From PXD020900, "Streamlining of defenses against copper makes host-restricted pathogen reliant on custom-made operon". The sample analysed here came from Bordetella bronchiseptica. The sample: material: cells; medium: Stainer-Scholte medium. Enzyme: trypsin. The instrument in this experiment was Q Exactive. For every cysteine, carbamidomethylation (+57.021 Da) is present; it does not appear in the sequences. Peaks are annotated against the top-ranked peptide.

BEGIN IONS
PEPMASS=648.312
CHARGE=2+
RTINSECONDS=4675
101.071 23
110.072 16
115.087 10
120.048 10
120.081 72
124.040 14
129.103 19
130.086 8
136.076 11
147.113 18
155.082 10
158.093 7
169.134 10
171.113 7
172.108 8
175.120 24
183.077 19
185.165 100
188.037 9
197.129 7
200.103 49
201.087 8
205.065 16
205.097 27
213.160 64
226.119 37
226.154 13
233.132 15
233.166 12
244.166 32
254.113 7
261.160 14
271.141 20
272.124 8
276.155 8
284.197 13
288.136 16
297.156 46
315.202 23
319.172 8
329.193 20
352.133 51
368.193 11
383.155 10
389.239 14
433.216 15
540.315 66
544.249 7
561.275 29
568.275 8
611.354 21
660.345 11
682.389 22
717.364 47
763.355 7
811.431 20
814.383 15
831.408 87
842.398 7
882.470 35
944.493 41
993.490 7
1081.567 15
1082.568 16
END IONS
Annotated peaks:
175.120 → y1
319.172 → y3
433.216 → y4
561.275 → y5
660.345 → y6
717.364 → y7
831.408 → y8
944.493 → y9
205.097 → b2
352.133 → b3
158.093 → y1-NH3
544.249 → y5-NH3
814.383 → y8-NH3
288.136 → b3-CH4SO
271.141 → internal NGV
101.071 → Imm-Q
120.081 → Imm-F
Best hit: FGM[+15.9949]INGVQNGSR
ID confidence: near certain
Modifications: oxidation on M3
Chemical formula: C53H86N18O18S
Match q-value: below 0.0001
Species: Bordetella bronchiseptica
Precursor neutral mass: 1294.609 Da
Order taken from the database: F1-G2, G10-S11
Likely also present: LVAQAEAAPQAPK/2 at m/z 647.36, with y1 147.113, b2 213.160, y2 244.166, b3 284.197, y3 315.202, y5 540.315, y6 611.354, y7 682.389, y8 811.431, y9 882.470, y11 1081.567